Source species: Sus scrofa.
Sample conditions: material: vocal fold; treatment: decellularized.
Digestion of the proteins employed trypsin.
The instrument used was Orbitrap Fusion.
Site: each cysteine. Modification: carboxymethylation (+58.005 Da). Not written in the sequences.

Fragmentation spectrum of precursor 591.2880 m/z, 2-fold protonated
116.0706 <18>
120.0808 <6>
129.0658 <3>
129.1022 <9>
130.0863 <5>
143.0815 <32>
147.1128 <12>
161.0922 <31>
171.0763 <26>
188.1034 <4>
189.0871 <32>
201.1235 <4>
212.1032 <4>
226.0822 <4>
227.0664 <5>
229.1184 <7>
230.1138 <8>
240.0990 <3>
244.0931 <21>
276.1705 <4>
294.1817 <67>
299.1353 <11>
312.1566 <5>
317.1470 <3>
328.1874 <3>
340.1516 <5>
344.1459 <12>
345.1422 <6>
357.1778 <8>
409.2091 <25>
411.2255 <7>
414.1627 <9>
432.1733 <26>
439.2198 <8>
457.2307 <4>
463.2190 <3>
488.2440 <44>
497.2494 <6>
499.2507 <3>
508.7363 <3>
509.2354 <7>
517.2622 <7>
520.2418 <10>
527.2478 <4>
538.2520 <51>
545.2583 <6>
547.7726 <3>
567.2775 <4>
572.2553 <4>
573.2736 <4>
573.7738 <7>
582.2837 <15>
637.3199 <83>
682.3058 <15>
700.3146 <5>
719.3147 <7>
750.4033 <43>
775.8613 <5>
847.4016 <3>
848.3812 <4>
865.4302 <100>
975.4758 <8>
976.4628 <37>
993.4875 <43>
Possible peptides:
#1 STQDIVEDFK, high
Modified residues: none | Elemental formula: C51H80N12O20 | Monoisotopic mass: 1180.5612 Da | Error: +0.2 ppm | Explained intensity: 83% | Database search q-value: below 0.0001 | Measured neutral mass: 1180.561 Da
Ion assignments:
116.0706 <18> none
120.0808 <6> Imm-F
129.0658 <3> none
129.1022 <9> y1-H2O
130.0863 <5> y1-NH3
143.0815 <32> none
147.1128 <12> y1
161.0922 <31> a2
171.0763 <26> b2-H2O
188.1034 <4> none
189.0871 <32> b2
201.1235 <4> DI-CO internal
212.1032 <4> TQ-H2O internal
226.0822 <4> none
227.0664 <5> none
229.1184 <7> DI internal
230.1138 <8> TQ internal
240.0990 <3> none
244.0931 <21> QD internal
276.1705 <4> y2-H2O
294.1817 <67> y2
299.1353 <11> b3-H2O
312.1566 <5> none
317.1470 <3> b3
328.1874 <3> DIV internal
340.1516 <5> none
344.1459 <12> VED internal
345.1422 <6> TQD internal
357.1778 <8> QDI internal
409.2091 <25> y3
411.2255 <7> none
414.1627 <9> b4-H2O
432.1733 <26> b4
439.2198 <8> none
457.2307 <4> DIVE internal
463.2190 <3> none
488.2440 <44> y8-H2O++
497.2494 <6> y8++
499.2507 <3> none
508.7363 <3> none
509.2354 <7> none
517.2622 <7> a5
520.2418 <10> y4-H2O
527.2478 <4> b5-H2O
538.2520 <51> y4
545.2583 <6> b5
547.7726 <3> y9++
567.2775 <4> none
572.2553 <4> none
573.2736 <4> none
573.7738 <7> none
582.2837 <15> prec-H2O++
637.3199 <83> y5
682.3058 <15> none
700.3146 <5> none
719.3147 <7> none
750.4033 <43> y6
775.8613 <5> none
847.4016 <3> none
848.3812 <4> none
865.4302 <100> y7
975.4758 <8> y8-H2O
976.4628 <37> y8-NH3
993.4875 <43> y8